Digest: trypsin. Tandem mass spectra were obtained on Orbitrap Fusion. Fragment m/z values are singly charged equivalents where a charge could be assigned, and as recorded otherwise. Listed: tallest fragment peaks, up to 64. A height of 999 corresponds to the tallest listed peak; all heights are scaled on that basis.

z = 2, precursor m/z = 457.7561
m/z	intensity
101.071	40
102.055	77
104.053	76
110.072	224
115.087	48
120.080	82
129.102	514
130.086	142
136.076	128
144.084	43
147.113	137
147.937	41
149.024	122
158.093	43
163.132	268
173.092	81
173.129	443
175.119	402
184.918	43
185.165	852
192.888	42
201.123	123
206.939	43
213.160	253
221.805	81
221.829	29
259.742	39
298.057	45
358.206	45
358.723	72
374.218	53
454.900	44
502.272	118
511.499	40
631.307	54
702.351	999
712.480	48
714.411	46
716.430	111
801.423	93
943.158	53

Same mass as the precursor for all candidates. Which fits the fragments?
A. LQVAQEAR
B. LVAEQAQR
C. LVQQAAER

B fits best.

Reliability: near certain
Fragment matches: 101.071 [imm Q], 102.055 [imm E], 158.093 [y1-NH3], 175.119 [y1], 185.165 [a2], 213.160 [b2], 374.218 [y3], 502.272 [y4], 631.307 [y5], 702.351 [y6], 801.423 [y7]